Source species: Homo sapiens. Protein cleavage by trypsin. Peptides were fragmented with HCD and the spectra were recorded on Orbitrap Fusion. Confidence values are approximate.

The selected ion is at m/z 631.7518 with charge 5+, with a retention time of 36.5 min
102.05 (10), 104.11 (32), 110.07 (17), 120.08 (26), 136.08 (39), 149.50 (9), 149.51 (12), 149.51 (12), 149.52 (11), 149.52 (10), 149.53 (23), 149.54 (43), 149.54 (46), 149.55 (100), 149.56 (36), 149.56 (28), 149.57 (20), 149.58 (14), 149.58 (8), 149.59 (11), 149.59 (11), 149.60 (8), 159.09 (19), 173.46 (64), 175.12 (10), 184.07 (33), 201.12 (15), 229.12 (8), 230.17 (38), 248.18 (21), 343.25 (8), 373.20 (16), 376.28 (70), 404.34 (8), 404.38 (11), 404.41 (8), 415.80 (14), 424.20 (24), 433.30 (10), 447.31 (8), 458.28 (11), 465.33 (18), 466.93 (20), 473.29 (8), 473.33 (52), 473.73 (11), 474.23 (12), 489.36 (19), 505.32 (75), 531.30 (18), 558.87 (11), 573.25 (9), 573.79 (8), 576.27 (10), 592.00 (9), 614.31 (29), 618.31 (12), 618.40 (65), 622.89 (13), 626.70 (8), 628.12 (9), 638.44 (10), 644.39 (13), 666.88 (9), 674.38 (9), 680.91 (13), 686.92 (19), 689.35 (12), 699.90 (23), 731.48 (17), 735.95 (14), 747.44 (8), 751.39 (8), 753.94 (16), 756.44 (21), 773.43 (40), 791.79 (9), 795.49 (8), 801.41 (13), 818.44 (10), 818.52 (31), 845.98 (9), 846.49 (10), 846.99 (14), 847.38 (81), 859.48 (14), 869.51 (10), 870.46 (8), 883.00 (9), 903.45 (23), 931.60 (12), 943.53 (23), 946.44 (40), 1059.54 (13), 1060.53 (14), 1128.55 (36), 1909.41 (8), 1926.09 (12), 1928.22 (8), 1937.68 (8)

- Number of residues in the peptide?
  Peptide length = 21 residues.

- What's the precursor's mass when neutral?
  It comes to 3153.723 Da, via (m/z − 1.00728) × 5.

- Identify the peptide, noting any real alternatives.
  - [+229.1629]-ETAIELGYLTAEQFDEWVK[+229.1629]PK[+229.1629] (99%)

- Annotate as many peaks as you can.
  * 376.28 = y1
* 473.33 = y2
* 773.43 = b5
* 136.08 = Imm-Y
* 230.17 = intact tag
* 120.08 = Imm-F
* 943.53 = b7
* 159.09 = Imm-W
* 465.33 = y4^2
* 531.30 = b3
* 753.94 = y8^2
* 415.80 = y3^2
* 644.39 = b4
* 622.89 = y6^2
* 102.05 = Imm-E

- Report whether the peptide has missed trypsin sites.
  It has none.